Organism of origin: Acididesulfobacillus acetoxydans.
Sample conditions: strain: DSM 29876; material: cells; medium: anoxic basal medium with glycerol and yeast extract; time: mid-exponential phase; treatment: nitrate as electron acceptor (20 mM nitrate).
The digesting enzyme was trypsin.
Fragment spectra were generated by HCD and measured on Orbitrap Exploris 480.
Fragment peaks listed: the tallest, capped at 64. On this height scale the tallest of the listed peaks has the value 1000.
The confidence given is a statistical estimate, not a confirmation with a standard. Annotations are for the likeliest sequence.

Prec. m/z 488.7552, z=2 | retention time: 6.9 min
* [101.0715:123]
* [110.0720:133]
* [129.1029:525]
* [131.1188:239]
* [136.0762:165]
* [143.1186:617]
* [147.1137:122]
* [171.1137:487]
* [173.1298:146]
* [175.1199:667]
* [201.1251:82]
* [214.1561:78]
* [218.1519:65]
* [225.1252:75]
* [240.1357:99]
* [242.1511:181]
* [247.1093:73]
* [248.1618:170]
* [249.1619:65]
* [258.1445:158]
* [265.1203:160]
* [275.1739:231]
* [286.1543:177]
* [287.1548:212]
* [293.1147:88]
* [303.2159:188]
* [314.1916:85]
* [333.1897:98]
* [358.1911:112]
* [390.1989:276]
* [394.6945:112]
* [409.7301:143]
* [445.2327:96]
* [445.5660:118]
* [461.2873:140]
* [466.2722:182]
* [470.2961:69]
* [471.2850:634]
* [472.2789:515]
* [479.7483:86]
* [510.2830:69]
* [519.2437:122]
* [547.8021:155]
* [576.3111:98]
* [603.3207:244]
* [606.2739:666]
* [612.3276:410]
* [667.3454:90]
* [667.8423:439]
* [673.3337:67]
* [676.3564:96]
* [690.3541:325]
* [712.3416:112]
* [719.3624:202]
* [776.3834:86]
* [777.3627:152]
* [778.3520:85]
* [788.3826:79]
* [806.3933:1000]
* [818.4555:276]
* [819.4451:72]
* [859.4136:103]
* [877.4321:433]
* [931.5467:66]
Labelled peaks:
* 129.10 = y(1)-H2O
* 143.12 = a(2)
* 147.11 = y(1)
* 171.11 = b(2)
* 201.13 = y(2)-NH3
* 218.15 = y(2)
* 240.14 = b(3)-H2O
* 258.14 = b(3)
* 275.17 = y(3)
* 390.20 = y(4)
* 394.69 = y(8)-H2O++
* 479.75 = p-H2O++
* 519.24 = y(5)
* 606.27 = y(6)
* 719.36 = y(7)
* 788.38 = y(8)-H2O
* 806.39 = y(8)
* 859.41 = y(9)-H2O
* 877.43 = y(9)
Candidate: VASLSEDGAK [very strong]
Modified residues: none; Monoisotopic mass: 975.4873 Da; Precursor error: +8.8 ppm; Explained intensity: 41%; Organism: Acididesulfobacillus acetoxydans; Precursor neutral mass: 975.496 Da; Residues whose order the peaks leave open: none
Likely also present: LQEYIKNDKTGR (3+), giving y(1) 175.12, b(2) 242.15, y(3) 333.19, y(4) 461.29, y(5) 576.31, y(6) 690.35, y(7) 818.46